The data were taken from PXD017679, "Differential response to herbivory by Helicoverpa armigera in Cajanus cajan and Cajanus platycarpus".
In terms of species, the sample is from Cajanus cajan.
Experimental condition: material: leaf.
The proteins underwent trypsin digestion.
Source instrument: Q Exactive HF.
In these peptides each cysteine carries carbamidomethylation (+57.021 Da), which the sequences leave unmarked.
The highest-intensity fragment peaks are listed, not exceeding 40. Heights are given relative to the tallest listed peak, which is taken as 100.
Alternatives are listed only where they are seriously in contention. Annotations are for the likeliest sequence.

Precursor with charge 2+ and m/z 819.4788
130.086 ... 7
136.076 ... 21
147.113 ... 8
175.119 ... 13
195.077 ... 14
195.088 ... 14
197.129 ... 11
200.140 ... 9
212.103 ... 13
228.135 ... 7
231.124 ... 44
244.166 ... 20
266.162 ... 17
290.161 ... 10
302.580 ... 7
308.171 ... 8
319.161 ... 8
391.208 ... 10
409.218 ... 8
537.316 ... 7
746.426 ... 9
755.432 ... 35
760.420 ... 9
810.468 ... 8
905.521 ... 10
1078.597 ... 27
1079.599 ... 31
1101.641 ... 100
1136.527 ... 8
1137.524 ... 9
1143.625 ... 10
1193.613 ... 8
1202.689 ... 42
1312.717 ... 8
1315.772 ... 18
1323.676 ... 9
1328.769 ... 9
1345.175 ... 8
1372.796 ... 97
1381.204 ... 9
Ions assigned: 175.119 -> y1 | 195.088 -> internal HG | 197.129 -> internal PV | 200.140 -> internal VQ-CO | 228.135 -> internal VQ | 266.162 -> b2 | 308.171 -> internal HGL | 409.218 -> internal HGLT | 537.316 -> b5 | 746.426 -> y14-H2O^2 | 755.432 -> y14^2 | 810.468 -> prec-H2O^2 | 905.521 -> y8 | 1101.641 -> y10 | 1202.689 -> y11 | 1315.772 -> y12 | 1372.796 -> y13
Putative peptide: KHGLTPVQLALGFTR
Probability correct: 0.99
Modified residues: none
Calculated mass: 1636.9413 Da
Precursor mass error: +1.1 ppm
Intensity explained: 57%
Protein's organism: Cajanus cajan
Stretches of unproven order: P6-V7, Q8-T14